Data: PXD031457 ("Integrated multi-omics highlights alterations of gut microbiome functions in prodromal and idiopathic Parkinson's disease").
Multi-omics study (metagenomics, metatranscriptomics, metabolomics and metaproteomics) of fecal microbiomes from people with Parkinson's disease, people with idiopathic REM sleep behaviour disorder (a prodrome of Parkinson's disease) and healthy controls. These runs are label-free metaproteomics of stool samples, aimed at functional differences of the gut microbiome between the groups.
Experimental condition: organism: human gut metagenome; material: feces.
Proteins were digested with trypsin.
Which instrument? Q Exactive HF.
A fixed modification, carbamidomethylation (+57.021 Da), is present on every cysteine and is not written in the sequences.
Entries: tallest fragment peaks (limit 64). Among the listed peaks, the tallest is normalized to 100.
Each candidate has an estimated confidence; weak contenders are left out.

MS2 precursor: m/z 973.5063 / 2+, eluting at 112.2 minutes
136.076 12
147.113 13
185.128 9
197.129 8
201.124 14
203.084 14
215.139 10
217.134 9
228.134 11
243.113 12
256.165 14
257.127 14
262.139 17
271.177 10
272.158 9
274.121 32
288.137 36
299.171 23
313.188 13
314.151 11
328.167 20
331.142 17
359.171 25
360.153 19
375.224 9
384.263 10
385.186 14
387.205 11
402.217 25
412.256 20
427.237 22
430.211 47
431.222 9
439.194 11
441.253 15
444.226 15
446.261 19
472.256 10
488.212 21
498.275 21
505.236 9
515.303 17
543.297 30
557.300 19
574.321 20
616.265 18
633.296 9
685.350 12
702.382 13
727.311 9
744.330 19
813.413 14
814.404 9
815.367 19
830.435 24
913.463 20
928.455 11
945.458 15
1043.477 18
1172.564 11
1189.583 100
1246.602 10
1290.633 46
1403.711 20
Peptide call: GVMAALLTPFDQQQALDK
Reliability: 99%
Modified residues: none | Molecular formula: C86H140N22O27S | Calculated monoisotopic mass: 1944.9979 Da | Mass error: +0.1 ppm | Bond coverage: 14 of 17 | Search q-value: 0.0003 | Stretches of unproven order: G1-M3, P9-F10
Ions assigned: {"y1": 147.11, "internal AL": 185.13, "internal LT-H2O": 197.13, "internal MA": 203.08, "internal LT": 215.14, "internal AAL": 256.17, "y2": 262.14, "internal MAA": 274.12, "b3": 288.14, "internal QAL": 313.19, "b4": 359.17, "internal PFD": 360.15, "y3": 375.22, "internal MAAL": 387.21, "a5": 402.22, "b5": 430.21, "y4": 446.26, "internal PFDQ": 488.21, "a6": 515.30, "b6": 543.30, "y5-NH3": 557.30, "y5": 574.32, "y6-NH3": 685.35, "y6": 702.38, "internal PFDQQQ": 744.33, "y7-NH3": 813.41, "y7": 830.44, "y8": 945.46, "y10-NH3": 1172.56, "y10": 1189.58, "y11": 1290.63, "y12": 1403.71}